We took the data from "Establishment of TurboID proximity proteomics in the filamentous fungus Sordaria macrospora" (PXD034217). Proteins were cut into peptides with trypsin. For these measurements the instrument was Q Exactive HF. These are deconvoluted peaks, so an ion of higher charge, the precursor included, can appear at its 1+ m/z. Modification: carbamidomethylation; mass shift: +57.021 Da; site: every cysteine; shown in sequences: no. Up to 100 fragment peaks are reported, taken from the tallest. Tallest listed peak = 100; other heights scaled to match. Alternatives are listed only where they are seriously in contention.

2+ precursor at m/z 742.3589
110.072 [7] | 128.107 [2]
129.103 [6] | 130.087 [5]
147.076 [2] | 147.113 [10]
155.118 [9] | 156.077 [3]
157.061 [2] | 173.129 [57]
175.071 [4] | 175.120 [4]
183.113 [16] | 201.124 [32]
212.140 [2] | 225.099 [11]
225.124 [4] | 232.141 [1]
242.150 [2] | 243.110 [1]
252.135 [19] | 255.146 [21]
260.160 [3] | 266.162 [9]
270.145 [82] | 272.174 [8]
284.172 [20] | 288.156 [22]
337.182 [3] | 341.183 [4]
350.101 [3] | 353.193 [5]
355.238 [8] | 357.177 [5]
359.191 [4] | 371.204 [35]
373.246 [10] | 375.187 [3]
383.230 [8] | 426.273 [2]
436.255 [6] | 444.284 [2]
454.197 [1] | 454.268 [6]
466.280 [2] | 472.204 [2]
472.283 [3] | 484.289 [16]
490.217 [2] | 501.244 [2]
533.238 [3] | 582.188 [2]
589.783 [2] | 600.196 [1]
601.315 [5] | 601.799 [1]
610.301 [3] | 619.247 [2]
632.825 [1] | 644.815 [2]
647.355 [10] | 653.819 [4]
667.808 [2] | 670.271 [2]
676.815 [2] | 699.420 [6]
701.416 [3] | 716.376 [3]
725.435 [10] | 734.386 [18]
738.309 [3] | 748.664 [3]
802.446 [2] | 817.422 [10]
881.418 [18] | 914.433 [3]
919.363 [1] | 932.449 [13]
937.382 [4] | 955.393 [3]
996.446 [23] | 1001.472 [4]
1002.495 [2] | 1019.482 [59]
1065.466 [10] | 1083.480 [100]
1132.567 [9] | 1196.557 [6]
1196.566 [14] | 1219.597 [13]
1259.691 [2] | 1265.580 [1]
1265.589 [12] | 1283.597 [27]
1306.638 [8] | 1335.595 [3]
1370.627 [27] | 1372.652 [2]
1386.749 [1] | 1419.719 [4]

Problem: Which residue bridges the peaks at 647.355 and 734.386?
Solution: The spacing of 87.031 matches serine (S), whose residue mass is 87.032.

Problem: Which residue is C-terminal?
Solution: Residue: lysine (K).

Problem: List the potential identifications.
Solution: ISSISDM[+15.9949]SYLSHK
ID confidence: 0.99
Not ruled out: n/a

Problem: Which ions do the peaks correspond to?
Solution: 110.072: imm H, 129.103: y(1)-18, 130.087: y(1)-17, 147.076: int SS-28, 147.113: y(1), 157.061: int SS-18, 173.129: a(2), 175.071: int SS, 183.113: b(2)-18, 201.124: b(2), 225.099: int SH, 260.160: a(3), 266.162: y(2)-18, 270.145: b(3)-18, 284.172: y(2), 288.156: b(3), 350.101: int SDM[+15.9949], 353.193: y(3)-18, 371.204: y(3), 375.187: int SSIS, 383.230: b(4)-18, 466.280: y(4)-18, 484.289: y(4), 490.217: y(8)-17(2+), 501.244: int YLSH, 533.238: y(9)-18(2+), 589.783: y(10)-18(2+), 647.355: y(5), 676.815: y(12)-18(2+), 716.376: y(6)-18, 734.386: y(6), 817.422: y(7)-64, 881.418: y(7), 932.449: y(8)-64, 996.446: y(8), 1019.482: y(9)-64, 1065.466: y(9)-18, 1083.480: y(9), 1132.567: y(10)-64, 1196.566: y(10), 1219.597: y(11)-64, 1265.580: y(11)-18, 1283.597: y(11), 1306.638: y(12)-64, 1370.627: y(12)

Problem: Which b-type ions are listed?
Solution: b2 and b3.